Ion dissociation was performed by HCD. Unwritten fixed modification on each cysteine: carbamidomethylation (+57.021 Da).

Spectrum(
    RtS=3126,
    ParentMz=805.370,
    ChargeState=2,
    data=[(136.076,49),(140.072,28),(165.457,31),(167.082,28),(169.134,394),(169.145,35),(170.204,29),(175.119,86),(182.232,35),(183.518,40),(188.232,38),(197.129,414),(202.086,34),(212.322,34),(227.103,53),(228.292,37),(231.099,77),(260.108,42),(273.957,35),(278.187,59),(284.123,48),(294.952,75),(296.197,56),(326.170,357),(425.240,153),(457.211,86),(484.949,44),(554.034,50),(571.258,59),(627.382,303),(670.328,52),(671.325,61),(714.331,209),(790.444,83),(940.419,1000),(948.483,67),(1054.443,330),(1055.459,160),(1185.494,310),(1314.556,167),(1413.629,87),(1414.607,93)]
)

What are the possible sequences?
{"VPVEMNPEGYMTSR": "secure"}

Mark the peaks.
136.076 → imm(Y)
169.134 → a2
175.119 → y1
197.129 → b2
227.103 → internal PE
278.187 → b3-H2O
284.123 → internal PEG
296.197 → b3
326.170 → internal PVE
425.240 → b4
457.211 → internal PVEM
571.258 → internal PVEMN
670.328 → b6
714.331 → y6
940.419 → y8
1054.443 → y9
1185.494 → y10
1314.556 → y11
1413.629 → y12